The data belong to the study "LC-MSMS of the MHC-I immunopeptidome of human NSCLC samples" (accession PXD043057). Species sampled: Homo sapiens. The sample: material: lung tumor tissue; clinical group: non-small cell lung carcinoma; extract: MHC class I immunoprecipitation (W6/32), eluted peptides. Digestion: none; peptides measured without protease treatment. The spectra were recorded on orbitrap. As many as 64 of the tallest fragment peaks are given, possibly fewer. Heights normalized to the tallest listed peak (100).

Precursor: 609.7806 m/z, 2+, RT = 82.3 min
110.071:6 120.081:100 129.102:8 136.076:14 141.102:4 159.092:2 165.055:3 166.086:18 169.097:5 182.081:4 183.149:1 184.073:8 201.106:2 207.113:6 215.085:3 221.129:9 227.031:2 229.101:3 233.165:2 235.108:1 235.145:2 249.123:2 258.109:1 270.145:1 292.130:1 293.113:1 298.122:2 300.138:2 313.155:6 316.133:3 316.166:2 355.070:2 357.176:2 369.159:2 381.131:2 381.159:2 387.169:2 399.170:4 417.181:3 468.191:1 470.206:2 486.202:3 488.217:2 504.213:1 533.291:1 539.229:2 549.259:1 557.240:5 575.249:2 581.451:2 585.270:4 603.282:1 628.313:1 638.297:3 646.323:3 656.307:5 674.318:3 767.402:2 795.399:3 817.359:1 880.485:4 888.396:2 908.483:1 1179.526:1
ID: APMSTSVMTFF
Estimated probability: 99%
Theoretical neutral mass: 1217.5461 Da
Cleavages seen: 8 of 10
Protein's organism: Homo sapiens
Precursor neutral mass: 1217.547 Da
Stretches of unproven order: A1-P2, M8-T9
What each peak is:
immonium F: 120.08
a_2: 141.10
y_1: 166.09
b_2: 169.10
internal-PM-CO: 201.11
internal-TF-CO: 221.13
internal-PM: 229.10
internal-TF: 249.12
internal-PMS-H2O: 298.12
b_3: 300.14
y_2: 313.16
internal-PMS: 316.13
b_4-H2O: 369.16
b_4: 387.17
internal-PMST: 417.18
b_5-H2O: 470.21
b_5: 488.22
internal-PMSTS: 504.21
b_6-H2O: 557.24
b_6: 575.25
internal-PMSTSV: 603.28
a_7: 646.32
b_7-H2O: 656.31
b_7: 674.32
b_9-H2O: 888.40